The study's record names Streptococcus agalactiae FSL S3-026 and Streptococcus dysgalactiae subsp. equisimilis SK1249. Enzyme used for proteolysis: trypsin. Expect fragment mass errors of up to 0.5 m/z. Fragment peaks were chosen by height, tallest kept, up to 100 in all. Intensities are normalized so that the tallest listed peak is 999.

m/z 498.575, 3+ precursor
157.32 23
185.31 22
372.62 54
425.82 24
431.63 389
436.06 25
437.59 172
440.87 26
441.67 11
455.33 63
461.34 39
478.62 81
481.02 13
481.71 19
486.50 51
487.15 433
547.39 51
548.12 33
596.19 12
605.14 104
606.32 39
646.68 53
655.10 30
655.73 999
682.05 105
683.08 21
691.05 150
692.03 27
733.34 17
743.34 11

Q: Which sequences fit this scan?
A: LATDNVHHSENTR (confident, 99%)

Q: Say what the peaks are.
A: 185.31 [b2+], 437.59 [y11+++], 487.15 [a5+], 547.39 [y9++], 605.14 [y10++], 655.73 [y11++], 682.05 [y12-H2O++], 691.05 [y12++], 743.34 [y6+]

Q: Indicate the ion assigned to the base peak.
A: For m/z 655.73, the assignment is y11++: the last 11 residues (TDNVHHSENTR), charge 2+.

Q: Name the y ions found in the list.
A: y6, y9, y10, y11 and y12.

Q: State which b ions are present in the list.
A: b2.